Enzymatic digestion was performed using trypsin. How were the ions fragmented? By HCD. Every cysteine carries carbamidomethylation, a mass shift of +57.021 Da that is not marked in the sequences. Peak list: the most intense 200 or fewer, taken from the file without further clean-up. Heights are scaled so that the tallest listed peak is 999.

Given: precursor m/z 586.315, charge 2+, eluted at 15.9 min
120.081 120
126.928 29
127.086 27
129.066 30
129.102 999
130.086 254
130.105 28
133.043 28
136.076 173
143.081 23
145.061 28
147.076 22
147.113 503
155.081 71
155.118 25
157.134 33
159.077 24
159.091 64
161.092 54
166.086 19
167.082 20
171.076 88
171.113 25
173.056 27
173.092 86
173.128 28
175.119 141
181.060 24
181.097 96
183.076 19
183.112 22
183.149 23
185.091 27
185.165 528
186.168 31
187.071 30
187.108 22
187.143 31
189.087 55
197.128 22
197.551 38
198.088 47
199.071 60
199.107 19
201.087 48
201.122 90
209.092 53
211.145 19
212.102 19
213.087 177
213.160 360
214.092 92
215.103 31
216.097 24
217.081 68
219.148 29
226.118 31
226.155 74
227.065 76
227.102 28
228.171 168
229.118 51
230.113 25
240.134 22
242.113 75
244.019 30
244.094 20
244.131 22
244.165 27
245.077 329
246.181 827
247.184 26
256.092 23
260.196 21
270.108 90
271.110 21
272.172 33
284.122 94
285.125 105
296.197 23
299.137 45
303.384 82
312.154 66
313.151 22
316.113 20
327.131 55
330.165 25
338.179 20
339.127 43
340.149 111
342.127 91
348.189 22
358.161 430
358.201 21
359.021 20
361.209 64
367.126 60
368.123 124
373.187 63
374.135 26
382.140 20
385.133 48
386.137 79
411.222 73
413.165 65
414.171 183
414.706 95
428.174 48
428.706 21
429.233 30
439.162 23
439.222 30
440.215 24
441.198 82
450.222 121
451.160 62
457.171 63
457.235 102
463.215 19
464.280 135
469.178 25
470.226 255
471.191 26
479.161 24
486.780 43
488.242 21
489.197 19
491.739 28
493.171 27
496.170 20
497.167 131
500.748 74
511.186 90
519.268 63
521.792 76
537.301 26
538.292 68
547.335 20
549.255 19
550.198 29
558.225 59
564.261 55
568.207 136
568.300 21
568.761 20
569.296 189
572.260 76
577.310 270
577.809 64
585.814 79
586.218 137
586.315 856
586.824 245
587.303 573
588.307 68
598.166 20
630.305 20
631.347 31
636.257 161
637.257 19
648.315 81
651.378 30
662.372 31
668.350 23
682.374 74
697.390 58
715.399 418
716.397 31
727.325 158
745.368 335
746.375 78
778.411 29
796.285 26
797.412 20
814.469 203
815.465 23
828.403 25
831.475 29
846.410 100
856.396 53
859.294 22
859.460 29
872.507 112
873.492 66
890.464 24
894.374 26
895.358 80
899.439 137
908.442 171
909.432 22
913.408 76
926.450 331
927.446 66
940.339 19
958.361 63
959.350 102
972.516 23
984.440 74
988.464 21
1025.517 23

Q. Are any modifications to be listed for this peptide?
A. No, none to report.

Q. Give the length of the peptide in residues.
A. 10 residues.

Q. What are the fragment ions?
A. 129.102 y_1-H2O; 130.086 y_1-NH3; 130.105 y_1-H2O 13C; 147.113 y_1; 217.081 a_2; 227.065 b_2-H2O; 228.171 y_2-H2O; 245.077 b_2; 246.181 y_2; 247.184 y_2 13C; 330.165 a_3; 340.149 b_3-H2O; 358.161 b_3; 358.201 y_6++; 361.209 y_3; 429.233 a_4; 439.222 b_4-H2O; 441.198 internal-PEDV; 457.235 b_4; 464.280 y_8++; 470.226 internal-KPED; 521.792 y_9++; 568.300 b_5-NH3; 569.296 y_5-H2O; 577.310 prec-H2O++; 577.809 prec-H2O++ 13C; 586.315 prec++; 682.374 b_6; 697.390 y_6-H2O; 715.399 y_6; 716.397 y_6 13C; 814.469 y_7; 815.465 y_7 13C; 908.442 b_8-H2O; 926.450 b_8; 927.446 b_8 13C; 1025.517 b_9

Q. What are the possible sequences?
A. EDLVKPEDVK, 0.99

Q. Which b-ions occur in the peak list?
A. b2, b3, b4, b6, b8 and b9.

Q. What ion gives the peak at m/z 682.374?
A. mz=682.374; ion=b_6; description=the first 6 residues (EDLVKP), charge 1+